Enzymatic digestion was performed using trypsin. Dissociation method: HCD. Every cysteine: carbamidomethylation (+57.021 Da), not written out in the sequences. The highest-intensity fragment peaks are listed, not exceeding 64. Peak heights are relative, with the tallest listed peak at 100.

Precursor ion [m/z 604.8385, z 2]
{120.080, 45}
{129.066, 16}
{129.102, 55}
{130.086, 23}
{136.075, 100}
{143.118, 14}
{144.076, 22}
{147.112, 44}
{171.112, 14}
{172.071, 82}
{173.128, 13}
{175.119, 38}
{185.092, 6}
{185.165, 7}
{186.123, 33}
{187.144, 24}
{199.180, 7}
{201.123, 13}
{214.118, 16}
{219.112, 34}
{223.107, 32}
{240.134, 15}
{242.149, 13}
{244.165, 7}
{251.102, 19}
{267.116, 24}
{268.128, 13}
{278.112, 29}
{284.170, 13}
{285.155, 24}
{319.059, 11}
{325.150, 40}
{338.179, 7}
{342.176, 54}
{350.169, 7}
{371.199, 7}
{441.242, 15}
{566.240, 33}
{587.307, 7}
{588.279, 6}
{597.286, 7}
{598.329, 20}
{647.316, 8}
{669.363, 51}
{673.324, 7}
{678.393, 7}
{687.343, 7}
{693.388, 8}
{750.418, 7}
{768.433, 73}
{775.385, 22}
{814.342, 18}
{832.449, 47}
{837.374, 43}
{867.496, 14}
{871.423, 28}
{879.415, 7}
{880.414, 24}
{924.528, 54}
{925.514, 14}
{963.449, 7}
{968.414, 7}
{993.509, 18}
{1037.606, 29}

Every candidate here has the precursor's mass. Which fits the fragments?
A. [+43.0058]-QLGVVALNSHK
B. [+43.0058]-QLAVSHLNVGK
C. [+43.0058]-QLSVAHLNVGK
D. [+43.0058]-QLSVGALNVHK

A fits best.

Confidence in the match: 0.99
Peak annotations: 129.102 (y_1-H2O), 130.086 (y_1-NH3), 144.076 (a_1), 147.112 (y_1), 172.071 (b_1), 268.128 (b_2-NH3), 284.170 (y_2), 285.155 (b_2), 325.150 (b_3-NH3), 342.176 (b_3), 371.199 (y_3), 441.242 (b_4), 598.329 (y_5), 669.363 (y_6), 750.418 (y_7-H2O), 768.433 (y_7), 867.496 (y_8), 924.528 (y_9), 925.514 (b_9), 1037.606 (y_10)